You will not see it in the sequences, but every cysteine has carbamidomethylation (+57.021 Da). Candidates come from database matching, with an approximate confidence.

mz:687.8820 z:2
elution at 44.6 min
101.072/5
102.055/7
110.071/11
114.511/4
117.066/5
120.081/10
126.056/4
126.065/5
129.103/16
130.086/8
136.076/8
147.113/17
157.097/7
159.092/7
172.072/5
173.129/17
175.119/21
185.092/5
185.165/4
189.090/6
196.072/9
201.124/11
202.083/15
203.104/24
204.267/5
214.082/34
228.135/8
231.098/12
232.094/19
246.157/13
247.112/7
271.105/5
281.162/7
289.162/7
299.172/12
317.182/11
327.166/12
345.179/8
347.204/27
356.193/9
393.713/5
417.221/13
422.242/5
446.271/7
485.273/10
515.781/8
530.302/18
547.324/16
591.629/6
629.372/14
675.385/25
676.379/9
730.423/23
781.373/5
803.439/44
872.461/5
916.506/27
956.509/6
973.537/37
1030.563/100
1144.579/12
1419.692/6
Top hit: GSSLGGLQQTVTAR
Probability correct: 90%
Modified residues: none; Calculated monoisotopic mass: 1373.7263 Da; Precursor error: +16.8 ppm; Bonds covered: 11 of 13; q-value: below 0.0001; Observed mass: 1373.749 Da; Residues whose order the peaks leave open: G1-S3
Annotation:
- immonium Q, 101.072
- a2, 117.066
- internal-SL-CO, 173.129
- y1, 175.119
- internal-SL, 201.124
- b3-H2O, 214.082
- internal-LGG, 228.135
- b3, 232.094
- y2, 246.157
- internal-GLQ, 299.172
- a4, 317.182
- b4-H2O, 327.166
- b4, 345.179
- y3, 347.204
- internal-GGLQ, 356.193
- y7-NH3(2+), 393.713
- y4, 446.271
- y10(2+), 515.781
- y5-NH3, 530.302
- y5, 547.324
- y6, 675.385
- y7, 803.439
- y8, 916.506
- y9-NH3, 956.509
- y9, 973.537
- y10, 1030.563

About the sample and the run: The material is from Mus musculus. Digestion was done with trypsin. Fragmentation was carried out by HCD, with Q Exactive as the instrument.